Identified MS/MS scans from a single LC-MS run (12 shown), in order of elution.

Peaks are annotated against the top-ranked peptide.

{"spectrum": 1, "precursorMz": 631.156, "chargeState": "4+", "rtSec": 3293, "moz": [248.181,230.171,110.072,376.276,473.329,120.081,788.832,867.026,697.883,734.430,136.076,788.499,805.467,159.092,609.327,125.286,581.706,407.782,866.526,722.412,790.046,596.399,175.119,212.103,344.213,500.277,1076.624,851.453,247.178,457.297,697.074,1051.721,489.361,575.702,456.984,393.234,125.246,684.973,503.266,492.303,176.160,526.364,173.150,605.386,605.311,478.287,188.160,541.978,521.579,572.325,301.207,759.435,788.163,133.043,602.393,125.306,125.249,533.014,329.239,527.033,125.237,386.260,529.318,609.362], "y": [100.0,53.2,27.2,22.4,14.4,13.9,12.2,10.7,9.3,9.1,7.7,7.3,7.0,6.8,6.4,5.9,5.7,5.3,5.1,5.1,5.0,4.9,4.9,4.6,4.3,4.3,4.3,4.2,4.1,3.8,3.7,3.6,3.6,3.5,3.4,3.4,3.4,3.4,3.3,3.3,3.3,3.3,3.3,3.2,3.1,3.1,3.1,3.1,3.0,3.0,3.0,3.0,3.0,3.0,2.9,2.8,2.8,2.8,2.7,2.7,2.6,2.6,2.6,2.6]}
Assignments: 376.276: y1+ +K(tmt), 473.329: y2+ +P, 1051.721: y7+, 526.364: y7++, 790.046: y10++ +GLK(tmt), 527.033: y10+++, 596.399: y12+++ +AH, 393.234: b1+ +(tmt)-Y, 492.303: b2+ +V, 605.386: b3+ +L, 734.430: b4+ +E, 805.467: b5+ +A, 500.277: b7++ +HG, 110.072: imm H, 136.076: imm Y, 230.171: tag ion
Interpretation: (tmt)-YVLEAHGLK(tmt)PIVLRPK(tmt) with an M+1 precursor
Certainty: 0.99
Backbone bonds with an ion: 10 of 15
Species: Gadus morhua

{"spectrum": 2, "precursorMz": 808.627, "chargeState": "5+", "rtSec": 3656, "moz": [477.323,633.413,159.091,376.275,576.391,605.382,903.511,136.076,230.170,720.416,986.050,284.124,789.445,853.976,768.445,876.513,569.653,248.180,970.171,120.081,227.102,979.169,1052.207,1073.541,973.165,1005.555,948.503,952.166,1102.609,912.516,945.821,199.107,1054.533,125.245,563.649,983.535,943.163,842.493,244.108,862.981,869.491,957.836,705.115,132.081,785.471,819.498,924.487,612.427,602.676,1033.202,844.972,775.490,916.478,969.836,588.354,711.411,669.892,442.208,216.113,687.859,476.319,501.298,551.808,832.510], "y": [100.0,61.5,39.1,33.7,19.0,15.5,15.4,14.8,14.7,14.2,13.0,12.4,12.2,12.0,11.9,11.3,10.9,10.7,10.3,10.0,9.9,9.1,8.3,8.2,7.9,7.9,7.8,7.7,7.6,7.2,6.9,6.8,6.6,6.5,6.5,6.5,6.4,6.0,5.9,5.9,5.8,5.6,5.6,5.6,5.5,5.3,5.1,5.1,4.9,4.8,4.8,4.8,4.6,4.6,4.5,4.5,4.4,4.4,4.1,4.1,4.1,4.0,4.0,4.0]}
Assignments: 376.275: y1+ +K(tmt), 477.323: y2+ +T, 576.391: y3+ +V, 633.413: y4+ +G, 819.498: y5+ +W, 876.513: y6+ +G, 1005.555: y7+ +E, 1102.609: y8+ +P, 551.808: y8++, 501.298: b2+ +(tmt)-RD, 789.445: b8++, 916.478: b19+++, 979.169: b21+++ +ST, 1054.533: b23+++ +PE, 1073.541: b24+++ +G, 199.107: internal-TP, 216.113: internal-GW-CO, 227.102: internal-PE, 244.108: internal-GW, 284.124: internal-PEG, 136.076: imm Y, 159.091: imm W, 230.170: tag ion
Interpretation: (tmt)-RDYWEQLK(tmt)PASGRPLC(cam)PSM(ox)STPEGWGVTK(tmt) with an M+2 precursor
Certainty: 0.85
Could also be: none of these (0.15)
Backbone bonds with an ion: 11 of 28
Species: Gadus morhua

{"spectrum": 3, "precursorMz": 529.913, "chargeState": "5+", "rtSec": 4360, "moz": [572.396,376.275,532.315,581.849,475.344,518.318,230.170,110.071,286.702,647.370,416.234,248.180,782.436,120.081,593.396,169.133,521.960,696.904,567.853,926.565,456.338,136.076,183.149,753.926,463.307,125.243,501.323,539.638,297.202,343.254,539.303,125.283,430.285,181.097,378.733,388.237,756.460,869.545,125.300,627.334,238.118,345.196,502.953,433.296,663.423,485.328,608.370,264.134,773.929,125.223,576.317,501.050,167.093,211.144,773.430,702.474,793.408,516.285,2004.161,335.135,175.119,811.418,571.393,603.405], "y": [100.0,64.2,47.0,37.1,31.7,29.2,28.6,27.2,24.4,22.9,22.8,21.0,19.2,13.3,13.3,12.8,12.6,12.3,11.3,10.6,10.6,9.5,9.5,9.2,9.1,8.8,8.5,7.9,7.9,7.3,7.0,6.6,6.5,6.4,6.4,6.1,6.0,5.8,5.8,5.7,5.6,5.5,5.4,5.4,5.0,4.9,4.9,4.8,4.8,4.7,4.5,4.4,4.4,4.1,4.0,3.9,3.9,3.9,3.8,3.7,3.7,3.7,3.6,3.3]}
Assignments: 376.275: y1+ +K(tmt), 475.344: y2+ +V, 572.396: y3+ +P, 286.702: y3++, 343.254: b1+ +(tmt)-L, 456.338: b2+ +L, 593.396: b3+ +H, 297.202: b3++, 756.460: b4+ +Y, 378.733: b4++, 869.545: b5+ +L, 926.565: b6+ +G, 532.315: b7++ +H, 581.849: b8++ +V, 388.237: b8+++, 647.370: b9++ +M, 696.904: b10++ +V, 753.926: b11++ +N, 502.953: b11+++, 782.436: b12++ +G, 521.960: b12+++, 773.430: b12-H2O++, 773.929: b12-NH3++, 183.149: internal-PL-CO, 211.144: internal-PL, 110.071: imm H, 136.076: imm Y, 230.170: tag ion
Interpretation: (tmt)-LLHYLGHVMVNGPTTPLPVK(tmt) with an M+1 precursor
Certainty: 0.99
Backbone bonds with an ion: 15 of 19
Species: Gadus morhua

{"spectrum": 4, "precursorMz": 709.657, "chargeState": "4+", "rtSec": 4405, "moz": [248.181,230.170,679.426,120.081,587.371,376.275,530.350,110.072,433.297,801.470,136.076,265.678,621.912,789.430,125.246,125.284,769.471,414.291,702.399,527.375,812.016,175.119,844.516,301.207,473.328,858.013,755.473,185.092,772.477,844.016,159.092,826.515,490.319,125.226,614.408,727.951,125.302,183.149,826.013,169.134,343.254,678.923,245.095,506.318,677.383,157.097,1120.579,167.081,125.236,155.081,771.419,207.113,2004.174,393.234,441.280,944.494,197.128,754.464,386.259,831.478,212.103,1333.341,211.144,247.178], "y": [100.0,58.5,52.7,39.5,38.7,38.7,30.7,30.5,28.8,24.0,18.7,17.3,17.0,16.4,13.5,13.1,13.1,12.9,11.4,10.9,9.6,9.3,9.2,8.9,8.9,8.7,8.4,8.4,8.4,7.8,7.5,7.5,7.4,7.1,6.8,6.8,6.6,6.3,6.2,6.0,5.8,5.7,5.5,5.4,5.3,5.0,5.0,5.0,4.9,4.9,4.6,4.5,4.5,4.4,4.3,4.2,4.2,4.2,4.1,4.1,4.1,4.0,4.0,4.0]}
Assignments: 376.275: y1+ +K(tmt), 433.297: y2+ +G, 530.350: y3+ +P, 265.678: y3++, 587.371: y4+ +G, 702.399: y5+ +D, 789.430: y6+ +S, 1120.579: y9+ +PSF, 301.207: b1+ +(tmt)-A, 414.291: b2+ +L, 527.375: b3+ +I, 614.408: b4+ +S, 772.477: b6+ +TG, 621.912: b8++ +LK(tmt), 679.426: b9++ +D, 727.951: b10++ +P, 801.470: b11++ +M(ox), 858.013: b12++ +L, 771.419: y6-H2O+, 754.464: b6-H2O+, 155.081: internal-GP, 157.097: internal-PS-CO, 167.081: internal-PS-H2O, 183.149: internal-LP-CO, 185.092: internal-PS, 211.144: internal-LP, 212.103: internal-GPG, 245.095: internal-PM(ox), 120.081: imm F, 230.170: tag ion, 755.473: b6-H2O+ 13C
Interpretation: (tmt)-ALISTGLK(tmt)DPM(ox)LPSFSDGPGK(tmt) with an M+1 precursor
Certainty: 0.99
Backbone bonds with an ion: 16 of 20
Species: Gadus morhua

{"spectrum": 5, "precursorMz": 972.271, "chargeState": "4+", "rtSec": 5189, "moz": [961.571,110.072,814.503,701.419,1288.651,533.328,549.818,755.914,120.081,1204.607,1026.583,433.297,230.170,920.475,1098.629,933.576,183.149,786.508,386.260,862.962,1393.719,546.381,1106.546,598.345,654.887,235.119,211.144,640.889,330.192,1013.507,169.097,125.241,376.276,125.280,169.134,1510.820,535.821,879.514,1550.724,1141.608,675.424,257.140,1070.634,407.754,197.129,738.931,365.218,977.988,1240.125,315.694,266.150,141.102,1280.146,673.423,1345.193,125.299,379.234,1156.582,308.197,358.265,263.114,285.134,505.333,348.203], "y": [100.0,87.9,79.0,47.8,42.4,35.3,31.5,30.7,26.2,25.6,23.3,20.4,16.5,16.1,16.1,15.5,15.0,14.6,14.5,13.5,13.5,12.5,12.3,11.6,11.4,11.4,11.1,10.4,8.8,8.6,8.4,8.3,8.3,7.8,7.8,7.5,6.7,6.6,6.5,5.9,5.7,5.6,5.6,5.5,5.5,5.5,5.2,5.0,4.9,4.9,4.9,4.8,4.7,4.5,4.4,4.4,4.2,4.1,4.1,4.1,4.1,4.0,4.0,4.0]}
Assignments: 376.276: y1+ +K(tmt), 433.297: y2+ +G, 546.381: y3+ +I, 675.424: y4+ +E, 879.514: y6+ +GF, 1026.583: y7+ +F, 1141.608: y8+ +D, 1510.820: y11+ +NRV, 755.914: y11++, 862.962: y13++ +VD, 920.475: y14++ +D, 977.988: y15++ +D, 1013.507: y16++ +A, 1106.546: y17++ +W, 1204.607: y19++ +PV, 1240.125: y20++ +A, 1288.651: y21++ +P, 1345.193: y22++ +L, 1393.719: y23++ +P, 386.260: b2+ +(tmt)-GV, 533.328: b3+ +F, 701.419: b5+ +PA, 814.503: b6+ +L, 961.571: b7+ +F, 1098.629: b8+ +H, 549.818: b8++, 598.345: b9++ +P, 654.887: b10++ +L, 738.931: b12++ +PA, 1280.146: y21-NH3++, 358.265: a2+, 505.333: a3+, 673.423: a5+, 786.508: a6+, 933.576: a7+, 1070.634: a8+, 141.102: internal-PA-CO, 169.097: internal-PA, 169.134: internal-PV-CO, 183.149: internal-PL-CO, 197.129: internal-PV, 211.144: internal-PL, 235.119: internal-HP, 257.140: internal-FH-CO, 266.150: internal-PAP, 285.134: internal-FH, 308.197: internal-PLP, 348.203: internal-HPL, 365.218: internal-PAPV, 379.234: internal-PLPA, 110.072: imm H, 120.081: imm F, 230.170: tag ion
Interpretation: (tmt)-GVFPALFHPLPAPVWADDVDNRVDFGFEIGK(tmt) with an M+2 precursor
Certainty: 0.99
Backbone bonds with an ion: 23 of 30
Species: Gadus morhua

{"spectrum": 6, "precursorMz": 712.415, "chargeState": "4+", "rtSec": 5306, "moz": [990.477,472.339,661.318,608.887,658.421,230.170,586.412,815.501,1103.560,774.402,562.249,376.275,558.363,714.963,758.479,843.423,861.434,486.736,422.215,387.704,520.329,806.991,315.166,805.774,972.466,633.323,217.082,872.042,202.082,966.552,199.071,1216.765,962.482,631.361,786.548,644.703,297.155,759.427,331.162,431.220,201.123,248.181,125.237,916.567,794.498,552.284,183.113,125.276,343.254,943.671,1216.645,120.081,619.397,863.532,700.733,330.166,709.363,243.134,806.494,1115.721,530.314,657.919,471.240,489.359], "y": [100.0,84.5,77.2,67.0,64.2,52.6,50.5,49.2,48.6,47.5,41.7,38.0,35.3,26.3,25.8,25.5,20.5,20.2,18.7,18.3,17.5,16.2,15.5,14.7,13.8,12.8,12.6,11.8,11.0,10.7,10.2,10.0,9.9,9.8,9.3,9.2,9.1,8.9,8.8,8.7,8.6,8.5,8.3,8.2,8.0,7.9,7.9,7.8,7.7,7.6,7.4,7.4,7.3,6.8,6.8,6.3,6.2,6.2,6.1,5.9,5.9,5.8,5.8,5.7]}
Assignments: 376.275: y1+ +K(tmt), 489.359: y2+ +I, 586.412: y3+ +P, 943.671: y4+ +K(tmt), 472.339: y4++, 1115.721: y6+ +GD, 558.363: y6++, 1216.765: y7+ +T, 608.887: y7++, 658.421: y8++ +V, 714.963: y9++ +L, 758.479: y10++ +S, 815.501: y11++ +N, 872.042: y12++ +I, 619.397: y13+++ +L, 562.249: b3+ +(tmt)-DGC(cam), 661.318: b4+ +V, 774.402: b5+ +L, 861.434: b6+ +S, 990.477: b7+ +E, 1103.560: b8+ +L, 1216.645: b9+ +I, 806.494: y11-H2O++, 806.991: y11-NH3++, 863.532: y12-NH3++, 843.423: b6-H2O+, 972.466: b7-H2O+, 633.323: a4+, 962.482: a7+, 183.113: internal-LS-H2O, 199.071: internal-SE-H2O, 201.123: internal-LS, 202.082: internal-NS, 217.082: internal-SE, 243.134: internal-EL, 297.155: internal-INS-H2O, 315.166: internal-INS, 330.166: internal-LSE, 530.314: internal-GDK(tmt), 631.361: internal-TGDK(tmt), 230.170: tag ion
Interpretation: (tmt)-DGC(cam)VLSELINSLVTGDK(tmt)PIK(tmt) with an M+1 precursor
Certainty: 0.99
Backbone bonds with an ion: 16 of 19
Species: Gadus morhua

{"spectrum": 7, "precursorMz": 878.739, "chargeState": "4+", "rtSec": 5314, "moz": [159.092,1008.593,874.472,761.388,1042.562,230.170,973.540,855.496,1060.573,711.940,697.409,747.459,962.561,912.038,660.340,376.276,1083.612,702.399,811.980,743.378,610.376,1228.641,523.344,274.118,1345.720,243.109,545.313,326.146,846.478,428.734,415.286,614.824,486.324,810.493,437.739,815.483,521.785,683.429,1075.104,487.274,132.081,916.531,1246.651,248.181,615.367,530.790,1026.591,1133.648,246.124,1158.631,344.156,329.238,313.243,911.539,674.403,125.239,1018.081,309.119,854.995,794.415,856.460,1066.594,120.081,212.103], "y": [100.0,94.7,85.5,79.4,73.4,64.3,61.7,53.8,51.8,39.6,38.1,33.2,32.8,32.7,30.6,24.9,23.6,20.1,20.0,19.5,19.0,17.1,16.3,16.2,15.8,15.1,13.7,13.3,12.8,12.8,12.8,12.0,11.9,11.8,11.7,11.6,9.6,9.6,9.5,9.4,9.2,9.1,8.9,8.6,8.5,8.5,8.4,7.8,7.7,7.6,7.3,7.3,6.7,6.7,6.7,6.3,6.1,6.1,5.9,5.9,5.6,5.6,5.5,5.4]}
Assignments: 376.276: y1+ +K(tmt), 523.344: y2+ +F, 610.376: y3+ +S, 697.409: y4+ +S, 810.493: y5+ +I, 911.539: y6+ +T, 1008.593: y7+ +P, 683.429: y8++ +K(tmt), 711.940: y9++ +G, 747.459: y10++ +A, 811.980: y11++ +E, 855.496: y12++ +S, 912.038: y13++ +L, 962.561: y14++ +T, 1026.591: y15++ +Q, 1083.612: y16++ +N, 329.238: b1+ +(tmt)-V, 545.313: b3+ +TD, 660.340: b4+ +D, 761.388: b5+ +T, 874.472: b6+ +I, 973.540: b7+ +V, 1060.573: b8+ +S, 1246.651: b9+ +W, 1345.720: b10+ +V, 1018.081: y15-NH3++, 1075.104: y16-NH3++, 743.378: b5-H2O+, 856.460: b6-H2O+, 1042.562: b8-H2O+, 1228.641: b9-H2O+, 846.478: a6+, 243.109: internal-NQ, 246.124: internal-SW-CO, 274.118: internal-SW, 326.146: internal-NQT-H2O, 344.156: internal-NQT, 415.286: internal-GK(tmt), 486.324: internal-AGK(tmt), 615.367: internal-EAGK(tmt), 120.081: imm F, 159.092: imm W, 230.170: tag ion
Interpretation: (tmt)-VTDDTIVSWVNQTLSEAGK(tmt)PTISSFK(tmt) with an M+1 precursor
Certainty: 0.99
Backbone bonds with an ion: 24 of 25

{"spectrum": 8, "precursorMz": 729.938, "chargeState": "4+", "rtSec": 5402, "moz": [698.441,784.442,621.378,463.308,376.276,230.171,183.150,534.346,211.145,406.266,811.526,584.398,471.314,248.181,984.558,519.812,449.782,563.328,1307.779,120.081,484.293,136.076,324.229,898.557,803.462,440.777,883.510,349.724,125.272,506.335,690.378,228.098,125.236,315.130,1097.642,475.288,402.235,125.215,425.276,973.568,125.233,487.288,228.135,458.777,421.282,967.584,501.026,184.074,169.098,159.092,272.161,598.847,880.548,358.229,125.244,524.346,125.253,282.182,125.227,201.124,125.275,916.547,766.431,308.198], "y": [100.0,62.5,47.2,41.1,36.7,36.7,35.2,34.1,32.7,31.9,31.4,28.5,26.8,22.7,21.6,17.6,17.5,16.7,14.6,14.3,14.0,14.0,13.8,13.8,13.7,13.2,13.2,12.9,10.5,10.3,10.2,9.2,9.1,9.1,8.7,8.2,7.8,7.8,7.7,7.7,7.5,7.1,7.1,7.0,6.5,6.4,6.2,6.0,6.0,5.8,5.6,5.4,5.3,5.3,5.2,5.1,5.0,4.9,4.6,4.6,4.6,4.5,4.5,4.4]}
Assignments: 376.276: y1+ +K(tmt), 463.308: y2+ +S, 534.346: y3+ +A, 621.378: y4+ +S, 784.442: y5+ +Y, 883.510: y6+ +V, 984.558: y7+ +T, 1097.642: y8+ +L, 1307.779: y10+ +PL, 358.229: b2+ +(tmt)-GA, 471.314: b3+ +I, 584.398: b4+ +L, 698.441: b5+ +N, 811.526: b6+ +I, 898.557: b7+ +S, 766.431: y5-H2O+, 880.548: b7-H2O+, 967.584: b8-H2O+, 169.098: internal-AP, 183.150: internal-PI-CO, 201.124: internal-IS, 211.145: internal-PI, 228.135: internal-LN, 272.161: internal-SAL, 282.182: internal-LAP, 308.198: internal-PIP, 324.229: internal-IPL, 421.282: internal-PIPL, 425.276: internal-PLLT, 524.346: internal-PLLTV, 136.076: imm Y, 230.171: tag ion
Interpretation: (tmt)-GAILNISSASALAPIPLLTVYSASK(tmt) with an M+1 precursor
Certainty: 0.99
Backbone bonds with an ion: 15 of 24
Species: Gadus morhua

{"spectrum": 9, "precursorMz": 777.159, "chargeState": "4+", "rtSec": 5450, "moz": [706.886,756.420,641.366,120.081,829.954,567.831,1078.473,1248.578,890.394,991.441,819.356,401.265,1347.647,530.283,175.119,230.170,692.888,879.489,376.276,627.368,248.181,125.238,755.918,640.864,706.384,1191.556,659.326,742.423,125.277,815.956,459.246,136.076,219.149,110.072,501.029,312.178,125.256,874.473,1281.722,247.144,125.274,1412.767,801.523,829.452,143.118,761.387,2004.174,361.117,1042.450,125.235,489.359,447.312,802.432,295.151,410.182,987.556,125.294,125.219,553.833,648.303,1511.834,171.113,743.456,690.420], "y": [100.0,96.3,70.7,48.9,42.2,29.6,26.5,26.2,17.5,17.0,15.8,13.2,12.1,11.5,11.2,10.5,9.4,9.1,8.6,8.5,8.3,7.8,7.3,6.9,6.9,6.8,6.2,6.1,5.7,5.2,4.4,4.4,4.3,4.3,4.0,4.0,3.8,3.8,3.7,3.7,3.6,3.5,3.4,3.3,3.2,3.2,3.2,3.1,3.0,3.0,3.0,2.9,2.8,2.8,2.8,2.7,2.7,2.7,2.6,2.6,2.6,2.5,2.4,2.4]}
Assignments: 175.119: y1+ +R, 312.178: y2+ +H, 459.246: y3+ +F, 530.283: y4+ +A, 659.326: y5+ +E, 819.356: y6+ +C(cam), 410.182: y6++, 890.394: y7+ +A, 991.441: y8+ +T, 1078.473: y9+ +S, 1191.556: y10+ +L, 1248.578: y11+ +G, 1347.647: y12+ +V, 801.523: b3+ +(tmt)-K(tmt)VD, 401.265: b3++, 567.831: b6++ +FGE, 1281.722: b7+ +F, 641.366: b7++, 1412.767: b8+ +M, 706.886: b8++, 1511.834: b9+ +V, 756.420: b9++, 829.954: b10++ +F, 879.489: b11++ +V, 295.151: y2-NH3+, 143.118: internal-GL-CO, 171.113: internal-GL, 219.149: internal-VF-CO, 247.144: internal-VF, 361.117: internal-AC(cam)E, 110.072: imm H, 120.081: imm F, 230.170: tag ion
Interpretation: (tmt)-K(tmt)VDFGEFMVFVVGLSTAC(cam)EAFHR with an M+1 precursor
Certainty: 0.99
Backbone bonds with an ion: 18 of 22
Species: Gadus morhua

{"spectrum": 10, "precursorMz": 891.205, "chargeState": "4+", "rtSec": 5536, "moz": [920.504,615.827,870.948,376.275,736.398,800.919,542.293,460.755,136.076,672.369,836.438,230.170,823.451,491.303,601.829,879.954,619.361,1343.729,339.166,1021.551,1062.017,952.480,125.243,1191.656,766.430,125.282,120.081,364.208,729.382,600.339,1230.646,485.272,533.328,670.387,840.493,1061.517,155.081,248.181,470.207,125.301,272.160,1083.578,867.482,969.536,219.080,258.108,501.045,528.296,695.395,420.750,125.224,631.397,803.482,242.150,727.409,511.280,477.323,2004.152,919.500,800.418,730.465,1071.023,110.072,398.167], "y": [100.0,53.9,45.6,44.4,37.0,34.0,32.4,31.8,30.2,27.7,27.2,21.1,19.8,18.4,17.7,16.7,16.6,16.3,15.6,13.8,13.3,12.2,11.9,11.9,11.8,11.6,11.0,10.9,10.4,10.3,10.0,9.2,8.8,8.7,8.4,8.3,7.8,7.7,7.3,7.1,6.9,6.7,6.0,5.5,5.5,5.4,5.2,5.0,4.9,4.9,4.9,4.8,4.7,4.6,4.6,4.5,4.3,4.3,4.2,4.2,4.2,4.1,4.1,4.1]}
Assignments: 376.275: y1+ +K(tmt), 491.303: y2+ +D, 619.361: y3+ +Q, 766.430: y4+ +F, 823.451: y5+ +G, 920.504: y6+ +P, 460.755: y6++, 1021.551: y7+ +T, 511.280: y7++, 1191.656: y9+ +GL, 533.328: b3+ +(tmt)-GVF, 670.387: b4+ +H, 727.409: b5+ +G, 364.208: b5++, 840.493: b6+ +I, 420.750: b6++, 969.536: b7+ +E, 485.272: b7++, 1083.578: b8+ +N, 542.293: b8++, 1230.646: b9+ +F, 615.827: b9++, 1343.729: b10+ +I, 672.369: b10++, 736.398: b11++ +Q, 800.919: b12++ +E, 836.438: b13++ +A, 879.954: b14++ +S, 870.948: b14-H2O++, 952.480: b15-H2O++, 1061.517: b17-H2O++, 1062.017: b17-NH3++, 155.081: internal-PG, 219.080: internal-MS, 242.150: internal-IQ, 258.108: internal-QE, 272.160: internal-GLT, 110.072: imm H, 120.081: imm F, 136.076: imm Y, 230.170: tag ion
Interpretation: (tmt)-GVFHGIENFIQEASYMSMVGLTPGFQDK(tmt) with an M+1 precursor
Certainty: 0.99
Backbone bonds with an ion: 20 of 27
Species: Gadus morhua

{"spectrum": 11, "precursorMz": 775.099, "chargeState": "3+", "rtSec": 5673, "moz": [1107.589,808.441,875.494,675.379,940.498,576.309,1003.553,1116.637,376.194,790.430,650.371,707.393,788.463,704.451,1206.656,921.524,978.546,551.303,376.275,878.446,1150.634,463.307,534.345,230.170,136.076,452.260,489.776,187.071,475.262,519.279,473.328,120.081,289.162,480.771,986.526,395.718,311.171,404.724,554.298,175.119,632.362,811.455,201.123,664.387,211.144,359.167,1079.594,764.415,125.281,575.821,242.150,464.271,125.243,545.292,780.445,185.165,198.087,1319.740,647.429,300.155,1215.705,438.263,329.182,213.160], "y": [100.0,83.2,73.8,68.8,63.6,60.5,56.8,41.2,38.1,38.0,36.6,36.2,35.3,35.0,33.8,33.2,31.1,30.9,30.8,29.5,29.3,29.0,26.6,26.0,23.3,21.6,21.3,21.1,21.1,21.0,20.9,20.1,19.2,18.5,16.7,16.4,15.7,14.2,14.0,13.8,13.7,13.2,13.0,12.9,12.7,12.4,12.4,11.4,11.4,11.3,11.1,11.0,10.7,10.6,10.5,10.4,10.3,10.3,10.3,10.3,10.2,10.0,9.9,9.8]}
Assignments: 175.119: y1+ +R, 289.162: y3+ +GG, 376.194: y4+ +S, 475.262: y5+ +V, 576.309: y6+ +T, 675.379: y7+ +V, 788.463: y8+ +L, 875.494: y9+ +S, 1003.553: y10+ +Q, 1116.637: y11+ +L, 1215.705: y12+ +V, 464.271: b2+ +(tmt)-SF, 551.303: b3+ +S, 650.371: b4+ +V, 707.393: b5+ +G, 808.441: b6+ +T, 921.524: b7+ +L, 978.546: b8+ +G, 1107.589: b9+ +E, 1206.656: b10+ +V, 1319.740: b11+ +L, 359.167: y4-NH3+, 986.526: y10-NH3+, 632.362: b4-H2O+, 790.430: b6-H2O+, 780.445: a6+, 1079.594: a9+, 185.165: internal-VL-CO, 187.071: internal-GE, 201.123: internal-SL, 213.160: internal-VL, 242.150: internal-LQ, 300.155: internal-LGE, 311.171: internal-LQS-H2O, 329.182: internal-LQS, 120.081: imm F, 230.170: tag ion
Interpretation: (tmt)-SFSVGTLGEVLQSLVTVSGGR with an M+1 precursor
Certainty: 0.99
Backbone bonds with an ion: 18 of 20

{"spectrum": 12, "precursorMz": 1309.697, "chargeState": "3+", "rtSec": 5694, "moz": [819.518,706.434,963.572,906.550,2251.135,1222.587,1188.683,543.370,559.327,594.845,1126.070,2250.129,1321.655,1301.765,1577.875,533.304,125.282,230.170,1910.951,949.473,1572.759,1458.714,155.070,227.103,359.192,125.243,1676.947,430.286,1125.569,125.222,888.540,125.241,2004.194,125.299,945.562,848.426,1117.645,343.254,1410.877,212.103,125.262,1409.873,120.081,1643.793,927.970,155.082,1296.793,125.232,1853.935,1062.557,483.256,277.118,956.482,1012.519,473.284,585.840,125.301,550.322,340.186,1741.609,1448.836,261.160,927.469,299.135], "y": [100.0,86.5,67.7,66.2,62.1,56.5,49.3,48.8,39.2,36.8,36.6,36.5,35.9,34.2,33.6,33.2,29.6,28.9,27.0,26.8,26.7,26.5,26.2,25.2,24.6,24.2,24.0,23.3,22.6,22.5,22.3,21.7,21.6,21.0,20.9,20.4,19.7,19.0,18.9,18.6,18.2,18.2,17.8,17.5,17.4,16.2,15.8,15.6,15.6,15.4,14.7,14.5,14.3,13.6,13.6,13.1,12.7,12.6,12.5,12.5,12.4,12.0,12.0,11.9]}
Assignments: 533.304: y5+, 848.426: y7+ +WE, 949.473: y8+ +T, 1062.557: y9+ +L, 1222.587: y10+ +C(cam), 1321.655: y11+ +V, 1458.714: y12+ +H, 1572.759: y13+ +N, 1643.793: y14+ +A, 1853.935: y16+ +PL, 927.469: y16++, 1910.951: y17+ +G, 1012.519: y18++ +L, 2250.129: y20+ +PE, 1125.569: y20++, 343.254: b1+ +(tmt)-L, 430.286: b2+ +S, 543.370: b3+ +L, 706.434: b4+ +Y, 819.518: b5+ +L, 906.550: b6+ +S, 963.572: b7+ +G, 1117.645: b9+ +PG, 1188.683: b10+ +A, 1301.765: b11+ +L, 1448.836: b12+ +F, 1577.875: b13+ +E, 1676.947: b14+ +V, 888.540: b6-H2O+, 945.562: b7-H2O+, 155.082: internal-GP, 212.103: internal-GPG, 227.103: internal-PE, 261.160: internal-LF, 277.118: internal-FE, 299.135: internal-SGPG, 340.186: internal-PEL, 359.192: internal-SLTG, 120.081: imm F, 230.170: tag ion, 927.970: y16++ 13C, 1126.070: y20++ 13C, 2251.135: y20+ 13C
Interpretation: (tmt)-LSLYLSGPGALFEVPELGPLANHVC(cam)LTWESLTGR with an M+1 precursor
Certainty: 0.99
Backbone bonds with an ion: 25 of 33

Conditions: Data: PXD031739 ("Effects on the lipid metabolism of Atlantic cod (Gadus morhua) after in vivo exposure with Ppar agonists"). The sample material stems from Gadus morhua. Juvenile male Atlantic cod were injected with the Ppar agonists WY-14,643 or GW501516 at low and high dose, or with solvent control. Liver proteomics with TMT 10-plex labelling was used to study effects on lipid metabolism. Recorded for this sample: material: liver. Cleavage enzyme: trypsin. Spectra were recorded on Q Exactive using HCD fragmentation.